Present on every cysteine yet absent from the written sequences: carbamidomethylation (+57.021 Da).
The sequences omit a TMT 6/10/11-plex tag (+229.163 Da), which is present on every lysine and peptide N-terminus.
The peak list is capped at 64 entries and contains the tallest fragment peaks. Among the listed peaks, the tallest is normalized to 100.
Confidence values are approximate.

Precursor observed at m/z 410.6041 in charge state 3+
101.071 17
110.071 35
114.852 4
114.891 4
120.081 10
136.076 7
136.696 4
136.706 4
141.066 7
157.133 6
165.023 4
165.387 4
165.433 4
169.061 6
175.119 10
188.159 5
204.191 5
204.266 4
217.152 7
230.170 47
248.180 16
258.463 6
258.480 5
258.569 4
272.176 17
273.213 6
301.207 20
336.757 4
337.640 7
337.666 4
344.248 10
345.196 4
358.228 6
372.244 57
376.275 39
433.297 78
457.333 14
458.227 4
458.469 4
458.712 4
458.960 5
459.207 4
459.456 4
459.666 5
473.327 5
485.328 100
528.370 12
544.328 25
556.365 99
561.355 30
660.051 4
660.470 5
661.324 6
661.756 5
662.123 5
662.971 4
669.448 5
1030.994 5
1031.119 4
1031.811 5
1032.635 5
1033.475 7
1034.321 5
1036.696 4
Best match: AALAIQGK [almost certain]
Chemical formula: C50[13C]8H102N12[15N]2O14
Calculated mass: 1228.7909 Da
Precursor error: -0.4 ppm
Matched intensity: 65%
Bond coverage: 7 of 7
Protein match: Purkinje cell protein 4-like protein 1 (Pcp4l1, Q6W8Q3)
Location: 48-55
Protein's organism: Mus musculus
Observed mass: 1228.790 Da
Residues the ladder does not order: none
What each peak is: 101.071 [imm(Q)] | 217.152 [y2++] | 230.170 [whole tag] | 273.213 [a1+] | 301.207 [b1+] | 344.248 [a2+] | 372.244 [b2+] | 376.275 [y1+] | 433.297 [y2+] | 457.333 [a3+] | 485.328 [b3+] | 528.370 [a4+] | 544.328 [y3-NH3+] | 556.365 [b4+] | 561.355 [y3+] | 669.448 [b5+]

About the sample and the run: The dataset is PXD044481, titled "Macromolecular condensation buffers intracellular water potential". Species of origin: Mus musculus. Experimental condition: material: primary lung fibroblasts; tmt channels: control, hypoosmotic, hyperosmotic, low temperature, high temperature (duplicates) mixed in one run. Enzyme: trypsin. Instrument and fragmentation method: Q Exactive, HCD.